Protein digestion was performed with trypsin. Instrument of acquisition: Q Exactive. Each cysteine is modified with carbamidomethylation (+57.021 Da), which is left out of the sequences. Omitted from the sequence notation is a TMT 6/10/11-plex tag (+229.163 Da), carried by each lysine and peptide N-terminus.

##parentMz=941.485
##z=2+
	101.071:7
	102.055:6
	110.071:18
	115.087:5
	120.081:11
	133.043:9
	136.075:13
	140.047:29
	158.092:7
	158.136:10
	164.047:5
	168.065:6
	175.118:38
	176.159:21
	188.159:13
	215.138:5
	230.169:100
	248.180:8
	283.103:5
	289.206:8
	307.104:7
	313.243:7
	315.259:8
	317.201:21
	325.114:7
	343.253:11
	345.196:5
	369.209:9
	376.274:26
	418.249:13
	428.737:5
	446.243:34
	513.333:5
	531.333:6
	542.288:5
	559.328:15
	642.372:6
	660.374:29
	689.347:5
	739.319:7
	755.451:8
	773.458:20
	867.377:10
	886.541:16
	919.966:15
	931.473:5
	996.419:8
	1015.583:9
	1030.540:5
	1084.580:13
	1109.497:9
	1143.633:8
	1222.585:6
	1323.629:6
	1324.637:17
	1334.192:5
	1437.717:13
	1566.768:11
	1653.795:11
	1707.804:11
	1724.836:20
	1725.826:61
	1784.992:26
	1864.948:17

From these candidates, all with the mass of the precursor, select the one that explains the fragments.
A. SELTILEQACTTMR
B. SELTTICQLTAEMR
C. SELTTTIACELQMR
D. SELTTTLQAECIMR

Answer: A, SELTILEQACTTMR.

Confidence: 0.99
Interpreted peaks: [(175.118, "y(1)"), (739.319, "y(6)"), (867.377, "y(7)"), (996.419, "y(8)"), (1109.497, "y(9)"), (1222.585, "y(10)"), (1323.629, "y(11)"), (317.201, "b(1)"), (446.243, "b(2)"), (559.328, "b(3)"), (660.374, "b(4)"), (773.458, "b(5)"), (886.541, "b(6)"), (1015.583, "b(7)"), (1143.633, "b(8)"), (158.092, "y(1)-NH3"), (755.451, "b(5)-H2O"), (289.206, "a(1)"), (418.249, "a(2)"), (531.333, "a(3)"), (101.071, "imm Q"), (102.055, "imm E"), (133.043, "imm C(cam)"), (230.169, "intact tag")]